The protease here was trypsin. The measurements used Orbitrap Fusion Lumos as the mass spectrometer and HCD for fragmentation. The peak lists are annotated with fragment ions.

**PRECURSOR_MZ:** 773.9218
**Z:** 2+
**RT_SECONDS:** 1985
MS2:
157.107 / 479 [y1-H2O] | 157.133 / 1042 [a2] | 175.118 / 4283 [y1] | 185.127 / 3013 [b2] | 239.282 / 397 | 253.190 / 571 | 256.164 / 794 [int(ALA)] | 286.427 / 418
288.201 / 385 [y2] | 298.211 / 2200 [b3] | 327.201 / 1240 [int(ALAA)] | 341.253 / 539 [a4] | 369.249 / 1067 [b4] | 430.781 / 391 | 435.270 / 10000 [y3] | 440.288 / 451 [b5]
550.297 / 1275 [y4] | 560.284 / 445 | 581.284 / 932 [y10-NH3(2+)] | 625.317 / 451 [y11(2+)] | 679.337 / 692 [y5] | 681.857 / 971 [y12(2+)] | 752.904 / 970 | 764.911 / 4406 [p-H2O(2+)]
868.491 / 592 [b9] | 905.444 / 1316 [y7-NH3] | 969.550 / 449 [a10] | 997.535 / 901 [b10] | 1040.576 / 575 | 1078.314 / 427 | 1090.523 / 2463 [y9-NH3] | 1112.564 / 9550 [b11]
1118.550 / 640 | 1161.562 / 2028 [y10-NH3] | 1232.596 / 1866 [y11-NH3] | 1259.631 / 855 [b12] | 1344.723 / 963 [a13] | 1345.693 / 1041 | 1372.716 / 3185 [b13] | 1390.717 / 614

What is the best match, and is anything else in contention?
IALAAGQSREDFLR [99%]

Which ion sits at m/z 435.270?
m/z 435.270 is assigned as y3, that is, the last 3 residues (FLR), charge 1+.

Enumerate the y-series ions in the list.
y1, y2, y3, y4, y5, y11 and y12.

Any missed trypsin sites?
Missed sites: 1, after R9.

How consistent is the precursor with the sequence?
That is an error of +1.7 ppm, since the calculated m/z is 773.9204.